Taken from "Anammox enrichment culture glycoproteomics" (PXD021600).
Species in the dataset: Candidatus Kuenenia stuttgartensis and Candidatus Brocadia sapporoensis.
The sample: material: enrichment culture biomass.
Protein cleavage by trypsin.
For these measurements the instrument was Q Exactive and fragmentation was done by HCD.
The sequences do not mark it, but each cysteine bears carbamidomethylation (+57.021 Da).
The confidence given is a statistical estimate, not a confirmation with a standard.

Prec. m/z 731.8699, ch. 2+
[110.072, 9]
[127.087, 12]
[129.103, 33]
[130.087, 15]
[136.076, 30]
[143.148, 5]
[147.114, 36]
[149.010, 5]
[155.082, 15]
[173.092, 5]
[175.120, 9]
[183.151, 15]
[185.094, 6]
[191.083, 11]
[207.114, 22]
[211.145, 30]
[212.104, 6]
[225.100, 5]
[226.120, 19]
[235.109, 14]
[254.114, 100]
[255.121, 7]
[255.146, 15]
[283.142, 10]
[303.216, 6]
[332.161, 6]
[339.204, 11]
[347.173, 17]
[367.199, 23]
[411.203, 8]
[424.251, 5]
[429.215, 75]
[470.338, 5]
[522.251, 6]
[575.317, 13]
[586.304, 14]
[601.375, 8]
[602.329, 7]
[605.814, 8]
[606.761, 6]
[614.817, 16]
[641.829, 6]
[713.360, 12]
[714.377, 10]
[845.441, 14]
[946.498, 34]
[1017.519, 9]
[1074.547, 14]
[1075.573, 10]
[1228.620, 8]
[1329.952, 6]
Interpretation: YAGPGATDEANIRK
Chance of being right: 99%
Alternatives: none found
Modifications: none
Chemical formula: C62H99N19O22
Calculated monoisotopic mass: 1461.7212 Da
Share of listed intensity explained: 41%
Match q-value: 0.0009
Source protein: dITP/XTP pyrophosphatase (kustc1104, Q1PXA0)
Position in protein: 99-112
Neutral mass: 1461.725 Da
Residues the ladder does not order: Y1-A2, D8-E9, A10-I12
Marked peaks:
- y1-H2O, 129.10
- y1-NH3, 130.09
- imm. Y, 136.08
- y1, 147.11
- a2, 207.11
- internal GPG, 212.10
- internal AGP, 226.12
- b2, 235.11
- internal AGPG, 283.14
- y2, 303.22
- y11 2+, 586.30
- y5, 601.38
- y12-H2O 2+, 605.81
- y12 2+, 614.82
- y13-NH3 2+, 641.83
- y7, 845.44
- y8, 946.50
- y9, 1017.52
- y10, 1074.55
- y12, 1228.62